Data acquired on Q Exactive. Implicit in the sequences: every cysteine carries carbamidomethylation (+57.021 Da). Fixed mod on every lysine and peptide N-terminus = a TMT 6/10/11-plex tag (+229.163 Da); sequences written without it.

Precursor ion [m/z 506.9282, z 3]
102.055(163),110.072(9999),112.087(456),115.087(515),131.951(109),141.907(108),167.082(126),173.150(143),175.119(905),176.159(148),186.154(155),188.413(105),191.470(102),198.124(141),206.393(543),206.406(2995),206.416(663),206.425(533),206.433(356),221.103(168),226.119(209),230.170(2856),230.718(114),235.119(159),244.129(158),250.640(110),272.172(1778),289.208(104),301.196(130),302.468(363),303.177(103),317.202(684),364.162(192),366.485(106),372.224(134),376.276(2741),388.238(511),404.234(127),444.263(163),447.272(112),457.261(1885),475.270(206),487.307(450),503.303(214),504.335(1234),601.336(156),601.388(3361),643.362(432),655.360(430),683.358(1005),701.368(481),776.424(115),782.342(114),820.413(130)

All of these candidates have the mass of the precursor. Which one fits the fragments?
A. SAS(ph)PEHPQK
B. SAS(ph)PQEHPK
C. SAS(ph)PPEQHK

The answer is SAS(ph)PEHPQK, option A. Series b and y, matched ions: 6 for A, 3 for B and 3 for C.

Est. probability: 99%
Peak identities: 102.055 -> immonium E; 110.072 -> immonium H; 198.124 -> internal PQ-CO; 226.119 -> internal PQ; 230.170 -> whole tag; 235.119 -> internal HP; 289.208 -> a(1); 301.196 -> y(3)^2+; 317.202 -> b(1); 364.162 -> internal PEH; 376.276 -> y(1); 388.238 -> b(2); 457.261 -> b(3)-H3PO4; 487.307 -> y(2)-NH3; 504.335 -> y(2); 601.388 -> y(3); 683.358 -> b(5)-H3PO4; 820.413 -> b(6)-H3PO4